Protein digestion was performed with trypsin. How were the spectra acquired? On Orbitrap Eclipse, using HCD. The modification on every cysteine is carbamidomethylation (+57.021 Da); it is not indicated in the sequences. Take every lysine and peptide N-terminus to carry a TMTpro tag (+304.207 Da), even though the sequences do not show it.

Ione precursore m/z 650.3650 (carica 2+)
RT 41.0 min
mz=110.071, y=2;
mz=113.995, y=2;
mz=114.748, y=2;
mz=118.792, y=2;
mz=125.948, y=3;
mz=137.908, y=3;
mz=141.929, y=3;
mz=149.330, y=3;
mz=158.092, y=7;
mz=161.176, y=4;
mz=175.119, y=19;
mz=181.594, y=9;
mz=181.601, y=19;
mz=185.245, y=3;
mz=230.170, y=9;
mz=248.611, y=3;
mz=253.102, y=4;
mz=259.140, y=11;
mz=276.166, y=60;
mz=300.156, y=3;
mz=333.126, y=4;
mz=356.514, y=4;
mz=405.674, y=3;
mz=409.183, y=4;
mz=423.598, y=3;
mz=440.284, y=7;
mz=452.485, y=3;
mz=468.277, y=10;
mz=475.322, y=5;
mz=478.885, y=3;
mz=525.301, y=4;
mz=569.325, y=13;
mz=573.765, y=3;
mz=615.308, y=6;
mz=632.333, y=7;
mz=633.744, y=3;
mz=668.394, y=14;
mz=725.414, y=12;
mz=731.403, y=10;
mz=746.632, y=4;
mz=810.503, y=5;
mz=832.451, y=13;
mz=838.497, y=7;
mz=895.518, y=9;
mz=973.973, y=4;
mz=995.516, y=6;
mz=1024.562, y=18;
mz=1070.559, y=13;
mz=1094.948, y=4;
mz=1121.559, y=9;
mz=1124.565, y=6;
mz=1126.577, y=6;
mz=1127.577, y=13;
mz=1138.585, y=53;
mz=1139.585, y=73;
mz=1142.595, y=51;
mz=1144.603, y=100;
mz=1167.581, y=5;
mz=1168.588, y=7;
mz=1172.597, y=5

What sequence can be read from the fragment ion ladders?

Precursor m/z 650.3650, charge 2+, neutral mass 1298.715 Da.

y series read C-terminus first; origin at water plus a proton (19.018):
y1 175.119: +156.101 = R
y2 276.166: +101.047 = T
y ion 632.333: +356.167 = a stretch of undetermined residues
y ion 731.403: +99.070 = V
y ion 832.451: +101.048 = T
MH+ minus the last y ion: 467.27 = Y with the terminal +304.21

b ladder as read from the N-terminus, with a proton (1.007) as the base:
b1 468.277: +467.270 = Y with the terminal +304.21
b2 569.325: +101.048 = T
b3 668.394: +99.069 = V
b4 725.414: +57.020 = G
b5 838.497: +113.083 = L/I
b6 895.518: +57.021 = G
b7 1024.562: +129.044 = a mass that would fit E
How far from the last b ion to MH+ minus water? 257.15 = a gap that may be R + T (this step gives no order)

What the steps support is YTVGLG[gap 129.044]TR; they leave the rest open. L = Leu or Ile.

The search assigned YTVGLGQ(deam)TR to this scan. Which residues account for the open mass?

- Q(deam): calculated 129.043, observed 129.044
Peptide mass: 1298.716 Da (calculated).

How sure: very strong
Assignments: 175.119: y1 | 276.166: y2 | 632.333: y6 | 731.403: y7 | 832.451: y8 | 468.277: b1 | 569.325: b2 | 668.394: b3 | 725.414: b4 | 838.497: b5 | 895.518: b6 | 1024.562: b7 | 158.092: y1-NH3 | 259.140: y2-NH3 | 615.308: y6-NH3 | 440.284: a1 | 810.503: a5 | 300.156: int(LGQ(deam))